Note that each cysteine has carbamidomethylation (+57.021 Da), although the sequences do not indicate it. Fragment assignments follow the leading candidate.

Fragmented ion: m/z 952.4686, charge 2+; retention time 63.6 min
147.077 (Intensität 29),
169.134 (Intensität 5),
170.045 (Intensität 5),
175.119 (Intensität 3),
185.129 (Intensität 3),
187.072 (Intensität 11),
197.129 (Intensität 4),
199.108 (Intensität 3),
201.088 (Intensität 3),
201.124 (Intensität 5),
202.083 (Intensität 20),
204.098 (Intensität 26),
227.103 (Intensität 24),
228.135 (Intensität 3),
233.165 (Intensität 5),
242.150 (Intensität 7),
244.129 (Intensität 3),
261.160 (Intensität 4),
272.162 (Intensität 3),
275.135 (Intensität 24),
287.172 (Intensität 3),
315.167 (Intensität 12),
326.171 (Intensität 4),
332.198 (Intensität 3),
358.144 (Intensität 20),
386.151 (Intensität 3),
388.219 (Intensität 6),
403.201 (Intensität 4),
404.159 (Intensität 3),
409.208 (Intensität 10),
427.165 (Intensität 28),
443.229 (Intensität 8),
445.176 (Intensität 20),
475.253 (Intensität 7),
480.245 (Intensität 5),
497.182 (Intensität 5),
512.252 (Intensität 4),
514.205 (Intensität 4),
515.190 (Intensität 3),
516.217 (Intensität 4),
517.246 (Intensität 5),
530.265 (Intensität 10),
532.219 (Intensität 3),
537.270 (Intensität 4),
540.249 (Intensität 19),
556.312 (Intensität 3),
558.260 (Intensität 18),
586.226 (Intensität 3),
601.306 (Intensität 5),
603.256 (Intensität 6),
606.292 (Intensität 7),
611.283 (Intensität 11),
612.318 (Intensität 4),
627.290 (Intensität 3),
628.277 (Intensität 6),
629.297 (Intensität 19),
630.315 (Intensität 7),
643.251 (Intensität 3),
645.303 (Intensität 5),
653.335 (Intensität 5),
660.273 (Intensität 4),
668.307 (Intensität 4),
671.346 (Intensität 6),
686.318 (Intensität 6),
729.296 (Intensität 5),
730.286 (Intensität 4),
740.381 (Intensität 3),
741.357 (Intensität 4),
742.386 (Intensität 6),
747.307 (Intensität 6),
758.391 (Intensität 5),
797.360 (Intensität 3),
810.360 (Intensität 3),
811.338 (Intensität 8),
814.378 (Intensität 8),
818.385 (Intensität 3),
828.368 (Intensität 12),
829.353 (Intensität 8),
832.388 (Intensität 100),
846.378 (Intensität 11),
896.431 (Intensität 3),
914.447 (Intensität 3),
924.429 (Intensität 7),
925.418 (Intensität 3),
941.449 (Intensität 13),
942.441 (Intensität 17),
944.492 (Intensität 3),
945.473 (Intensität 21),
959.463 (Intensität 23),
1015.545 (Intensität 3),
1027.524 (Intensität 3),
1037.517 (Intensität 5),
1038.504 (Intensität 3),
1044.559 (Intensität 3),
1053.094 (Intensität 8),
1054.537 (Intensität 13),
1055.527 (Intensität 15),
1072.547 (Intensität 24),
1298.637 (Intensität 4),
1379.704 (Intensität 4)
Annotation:
147.077: y1
204.098: y2
275.135: y3
388.219: y4
475.253: y5
606.292: y6
832.388: y8
945.473: y9
202.083: b2
315.167: b3
443.229: b4
603.256: b5
660.273: b6
747.307: b7
846.378: b8
959.463: b9
1072.547: b10
1298.637: b12
187.072: y2-NH3
814.378: y8-H2O
586.226: b5-NH3
643.251: b6-NH3
729.296: b7-H2O
730.286: b7-NH3
828.368: b8-H2O
829.353: b8-NH3
941.449: b9-H2O
942.441: b9-NH3
1054.537: b10-H2O
1055.527: b10-NH3
287.172: a3
818.385: a8
1044.559: a10
185.129: internal IA
199.108: internal PE-CO
201.124: internal SI
227.103: internal PE
228.135: internal NI
242.150: internal IQ
244.129: internal GSV
272.162: internal SIA
358.144: internal PEM
403.201: internal MSIA
404.159: internal CGSV
445.176: internal PEMS
516.217: internal NIQC
558.260: internal PEMSI
629.297: internal PEMSIA
Top hit: SNIQCGSVLLPEMSIAGQ - 0.99
Modifications: only the fixed ones; Chemical formula: C79H134N22O28S2; Precursor error: +2.5 ppm; Share of listed intensity explained: 68%; Protein match: Metalloprotease PmbA (pmbA, A0A6L9JWN0); Residues: 429-446; Protein's organism: Photorhabdus laumondii; Observed mass: 1902.923 Da; Order not fixed by the main ion series: S1-N2, P11-E12

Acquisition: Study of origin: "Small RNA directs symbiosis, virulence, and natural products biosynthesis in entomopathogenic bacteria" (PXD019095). organism=Photorhabdus laumondii. Protease for the digest: trypsin. The experiment used Q Exactive as its mass spectrometer.